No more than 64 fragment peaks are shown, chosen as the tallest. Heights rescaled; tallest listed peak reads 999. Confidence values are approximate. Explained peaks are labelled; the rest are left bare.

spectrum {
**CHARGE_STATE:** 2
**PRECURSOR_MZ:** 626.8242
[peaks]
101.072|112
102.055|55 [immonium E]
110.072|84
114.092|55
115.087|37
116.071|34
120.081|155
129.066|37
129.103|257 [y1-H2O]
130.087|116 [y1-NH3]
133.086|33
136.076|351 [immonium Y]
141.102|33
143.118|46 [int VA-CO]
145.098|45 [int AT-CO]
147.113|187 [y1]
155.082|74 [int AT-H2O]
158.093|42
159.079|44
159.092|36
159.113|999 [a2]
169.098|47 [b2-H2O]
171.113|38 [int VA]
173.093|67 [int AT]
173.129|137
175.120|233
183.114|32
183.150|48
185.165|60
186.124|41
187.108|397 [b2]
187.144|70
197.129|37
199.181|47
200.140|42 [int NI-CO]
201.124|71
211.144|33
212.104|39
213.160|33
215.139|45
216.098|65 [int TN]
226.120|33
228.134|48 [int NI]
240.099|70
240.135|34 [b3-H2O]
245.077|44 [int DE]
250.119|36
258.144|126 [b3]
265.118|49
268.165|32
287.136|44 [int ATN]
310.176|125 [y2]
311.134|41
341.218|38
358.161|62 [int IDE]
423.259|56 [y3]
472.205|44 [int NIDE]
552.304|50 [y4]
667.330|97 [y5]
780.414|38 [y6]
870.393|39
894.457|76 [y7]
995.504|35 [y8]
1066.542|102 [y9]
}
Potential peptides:
- SVATNIDEIYK (secure)
PTMs: none
Formula: C55H89N13O20
Precursor error: -0.7 ppm
Share of listed intensity explained: 66%
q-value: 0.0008
From protein: Structural maintenance of chromosomes protein 1A (SMC1A, Q14683)
Position in protein: 1076-1086
Neutral mass: 1251.634 Da
Termini: one end was not made by the enzyme
Residues whose order the peaks leave open: S1-V2

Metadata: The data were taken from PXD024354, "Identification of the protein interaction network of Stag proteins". Sample source (organism): Homo sapiens. Sample details: strain: HCT116 RAD21-mAID-mClover OsTIR1; material: chromatin-bound protein immunoprecipitate. Digestion of the proteins employed trypsin. Spectra from Q Exactive. Charge deconvolution was applied to those fragments whose charge was readable.